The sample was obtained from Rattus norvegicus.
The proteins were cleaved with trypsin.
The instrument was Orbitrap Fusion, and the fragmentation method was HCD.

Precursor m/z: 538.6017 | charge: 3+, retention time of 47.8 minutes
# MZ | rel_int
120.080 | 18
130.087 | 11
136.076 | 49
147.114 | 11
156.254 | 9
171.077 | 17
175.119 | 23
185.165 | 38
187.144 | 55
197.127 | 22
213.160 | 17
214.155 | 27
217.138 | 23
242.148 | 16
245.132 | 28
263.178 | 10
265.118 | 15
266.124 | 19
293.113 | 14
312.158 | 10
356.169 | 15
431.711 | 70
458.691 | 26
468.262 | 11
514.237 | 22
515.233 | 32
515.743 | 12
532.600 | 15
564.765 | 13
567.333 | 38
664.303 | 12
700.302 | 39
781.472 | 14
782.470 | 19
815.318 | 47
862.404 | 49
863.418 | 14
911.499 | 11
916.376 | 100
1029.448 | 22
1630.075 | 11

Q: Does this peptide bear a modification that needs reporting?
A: Negative.

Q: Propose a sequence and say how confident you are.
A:
1. QLMIVITDGESHDR 99%

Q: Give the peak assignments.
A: 175.119 (y1), 514.237 (y4), 700.302 (y6), 815.318 (y7), 916.376 (y8), 458.691 (y8²⁺), 1029.448 (y9), 515.233 (y9²⁺), 564.765 (y10²⁺), 242.148 (b2), 356.169 (b3-NH3), 468.262 (b4-H2O), 567.333 (b5-H2O), 781.472 (b7-H2O), 214.155 (a2), 532.600 (precursor-H2O³⁺), 185.165 (IV-CO internal), 213.160 (IV internal), 217.138 (LM-CO internal), 245.132 (LM internal)

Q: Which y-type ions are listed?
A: y1, y4, y6, y7, y8, y9 and y10.